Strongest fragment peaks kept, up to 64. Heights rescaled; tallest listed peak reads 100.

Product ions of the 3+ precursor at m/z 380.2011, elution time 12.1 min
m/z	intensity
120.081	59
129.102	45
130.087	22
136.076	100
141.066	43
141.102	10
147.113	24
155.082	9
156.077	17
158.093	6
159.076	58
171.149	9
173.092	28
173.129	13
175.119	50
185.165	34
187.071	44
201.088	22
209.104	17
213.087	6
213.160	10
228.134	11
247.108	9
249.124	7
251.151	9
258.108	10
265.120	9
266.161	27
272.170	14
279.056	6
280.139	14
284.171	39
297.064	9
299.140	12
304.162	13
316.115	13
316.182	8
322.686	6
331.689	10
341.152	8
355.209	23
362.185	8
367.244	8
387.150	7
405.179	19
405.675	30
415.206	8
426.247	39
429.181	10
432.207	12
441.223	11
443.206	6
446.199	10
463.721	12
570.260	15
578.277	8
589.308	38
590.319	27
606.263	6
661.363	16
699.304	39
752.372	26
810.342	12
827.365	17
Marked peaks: {"y1 +R": 175.119, "y2 +E": 304.162, "y3 +H": 441.223, "y4 +E": 570.260, "y5 +E": 699.304, "y6 +Q": 827.365, "y7(2+) +V": 463.721, "b2 +LV": 213.160, "y1-17": 158.093, "y5-18(2+)": 341.152, "y6-17": 810.342, "y6-18(2+)": 405.179, "y6-17(2+)": 405.675, "a2": 185.165, "internal-QEE": 387.150}
Candidate peptides:
1. LVVQEEHER [confident]
Mods: none
Matched intensity: 22%
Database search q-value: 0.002
Source protein: Ras GTPase-activating-like protein IQGAP1 (IQGAP1, P46940)
Protein positions: 530-538
Neutral mass: 1137.581 Da

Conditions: Source organism: Homo sapiens. Bacteria cross-linked to magnetic beads infected HBMECs (4 h); cells lysed by needle, bacteria-containing vesicles isolated magnetically, boiled in SDS buffer, SDS-PAGE; LC-MS/MS on Q Exactive HF, Proteome Discoverer. Conditions of this sample: strain: HBMEC (human brain microvascular endothelial cells). The proteins underwent trypsin digestion. Recorded with HCD fragmentation (instrument: Q Exactive HF).